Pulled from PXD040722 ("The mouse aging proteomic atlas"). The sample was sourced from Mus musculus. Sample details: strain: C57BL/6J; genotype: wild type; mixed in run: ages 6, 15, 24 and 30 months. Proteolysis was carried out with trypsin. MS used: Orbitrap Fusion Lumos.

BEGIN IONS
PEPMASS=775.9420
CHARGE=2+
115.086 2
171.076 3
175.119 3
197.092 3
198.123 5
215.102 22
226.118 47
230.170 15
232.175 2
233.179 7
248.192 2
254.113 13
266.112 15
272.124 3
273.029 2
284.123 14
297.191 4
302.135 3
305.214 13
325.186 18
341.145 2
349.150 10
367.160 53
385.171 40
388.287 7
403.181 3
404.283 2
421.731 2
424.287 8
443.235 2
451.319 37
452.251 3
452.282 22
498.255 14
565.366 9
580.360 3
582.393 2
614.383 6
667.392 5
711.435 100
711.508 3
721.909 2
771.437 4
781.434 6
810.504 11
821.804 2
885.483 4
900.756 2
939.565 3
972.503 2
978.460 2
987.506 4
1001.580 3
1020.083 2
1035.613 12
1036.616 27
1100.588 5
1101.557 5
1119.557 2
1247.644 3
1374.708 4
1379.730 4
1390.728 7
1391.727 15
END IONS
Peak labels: 451.32 (y1 +K[TMTpro]) | 614.38 (y2 +Y) | 711.44 (y3 +P) | 810.50 (y4 +V) | 1035.61 (y6 +PQ) | 215.10 (b2 +[Acetyl]-AT) | 302.14 (b3 +S) | 403.18 (b4 +T) | 197.09 (b2-H2O) | 284.12 (b3-H2O) | 385.17 (b4-H2O) | 498.26 (b5-H2O) | 198.12 (int PQ-CO) | 226.12 (int PQ) | 325.19 (int PQV) | 305.21 (tag ion)
Best candidate: [Acetyl]-ATSTLPQVPYK[TMTpro]
Match probability: 99%
Mods: acetylation on the N-terminus and a TMTpro tag on K11
Error: +1.2 ppm
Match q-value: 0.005
Protein match: Aspartate dehydrogenase domain-containing protein (Aspdh, Q9DCQ2)
Organism: Mus musculus
Stretches of unproven order: A1-T2, P6-Q7